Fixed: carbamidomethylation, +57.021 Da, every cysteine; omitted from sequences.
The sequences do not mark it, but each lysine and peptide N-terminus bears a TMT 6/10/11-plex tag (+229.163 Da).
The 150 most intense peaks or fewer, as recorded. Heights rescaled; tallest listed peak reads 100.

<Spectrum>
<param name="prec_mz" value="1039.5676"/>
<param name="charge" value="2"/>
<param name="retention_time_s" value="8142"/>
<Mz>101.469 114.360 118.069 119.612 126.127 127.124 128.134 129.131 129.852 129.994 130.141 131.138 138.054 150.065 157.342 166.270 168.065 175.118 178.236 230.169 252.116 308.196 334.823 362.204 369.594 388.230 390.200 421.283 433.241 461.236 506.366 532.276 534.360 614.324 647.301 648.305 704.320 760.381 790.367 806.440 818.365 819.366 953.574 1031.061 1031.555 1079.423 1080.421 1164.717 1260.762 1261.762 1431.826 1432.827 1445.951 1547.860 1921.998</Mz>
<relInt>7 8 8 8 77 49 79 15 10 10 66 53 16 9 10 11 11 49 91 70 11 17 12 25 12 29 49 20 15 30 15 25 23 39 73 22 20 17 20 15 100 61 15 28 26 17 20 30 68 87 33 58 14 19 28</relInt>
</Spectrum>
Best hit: CAADGNPPLLLLPENVR (confidence 99%)
Mods: only the fixed ones; Elemental formula: C88[13C]4H153N24[15N]O27S; Share of listed intensity explained: 70%; Bonds covered: 10 of 16; From protein: EGF-like domain-containing protein (LRP2, A0ABI8A380); Taxon: Felis catus; Precursor neutral mass: 2077.121 Da
Fragment ions:
* 818.37 = b6
* 1261.76 = y11 isotope
* 128.13 = tag reporter
* 126.13 = tag reporter
* 647.30 = b4
* 230.17 = intact tag
* 1260.76 = y11
* 130.14 = tag reporter
* 819.37 = b6 isotope
* 131.14 = tag reporter
* 127.12 = tag reporter
* 175.12 = y1
* 390.20 = b1
* 614.32 = y5
* 1431.83 = y13
* 461.24 = b2
* 388.23 = y3
* 532.28 = b3
* 362.20 = a1
* 534.36 = int PPLLL
* 648.31 = b4 isotope
* 790.37 = a6
* 421.28 = int PPLL
* 704.32 = b5
* 308.20 = int PPL
* 953.57 = y8
* 433.24 = a2
* 129.13 = tag reporter

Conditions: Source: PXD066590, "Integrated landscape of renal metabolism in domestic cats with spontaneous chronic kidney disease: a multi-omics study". The sample was sourced from Felis catus. The sample: material: kidney cortex. Enzyme used for proteolysis: trypsin. Data were collected on Orbitrap Fusion Lumos.